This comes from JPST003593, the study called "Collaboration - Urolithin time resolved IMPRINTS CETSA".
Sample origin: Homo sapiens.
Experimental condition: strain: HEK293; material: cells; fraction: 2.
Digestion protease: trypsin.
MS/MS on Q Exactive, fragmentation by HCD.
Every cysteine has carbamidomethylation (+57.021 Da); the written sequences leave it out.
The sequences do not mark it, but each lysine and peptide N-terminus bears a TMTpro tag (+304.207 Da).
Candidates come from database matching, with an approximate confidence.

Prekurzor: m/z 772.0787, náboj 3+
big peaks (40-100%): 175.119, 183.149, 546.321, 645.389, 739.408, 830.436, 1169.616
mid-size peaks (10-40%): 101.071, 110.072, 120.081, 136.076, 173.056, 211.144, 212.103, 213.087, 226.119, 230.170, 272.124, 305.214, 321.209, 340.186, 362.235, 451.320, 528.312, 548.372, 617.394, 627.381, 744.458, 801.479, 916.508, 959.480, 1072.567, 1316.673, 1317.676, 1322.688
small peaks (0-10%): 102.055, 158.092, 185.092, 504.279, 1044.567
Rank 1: GPSVVGDQTPIEPQTSIER
Est. probability: 99%
PTMs: only the fixed ones
Theoretical neutral mass: 2313.2137 Da
Share of listed intensity explained: 73%
Backbone bonds with an ion: 13 of 18
Protein match: Nuclear autoantigenic sperm protein (NASP, P49321)
Protein's organism: Homo sapiens
Precursor neutral mass: 2313.214 Da
Specificity: one end was not made by the enzyme
Peak annotations: 101.071: immonium Q | 102.055: immonium E | 158.092: y(1)-NH3 | 173.056: int. GD | 175.119: y(1) | 183.149: int. PI-CO | 185.092: int. PS | 211.144: int. PI | 226.119: int. PQ | 272.124: int. VGD | 305.214: whole tag | 340.186: int. PIE | 362.235: b(1) | 504.279: y(4) | 528.312: b(3)-H2O | 546.321: b(3) | 617.394: a(4) | 627.381: b(4)-H2O | 645.389: b(4) | 744.458: b(5) | 801.479: b(6) | 830.436: y(7) | 916.508: b(7) | 959.480: y(8) | 1044.567: b(8) | 1072.567: y(9) | 1169.616: y(10)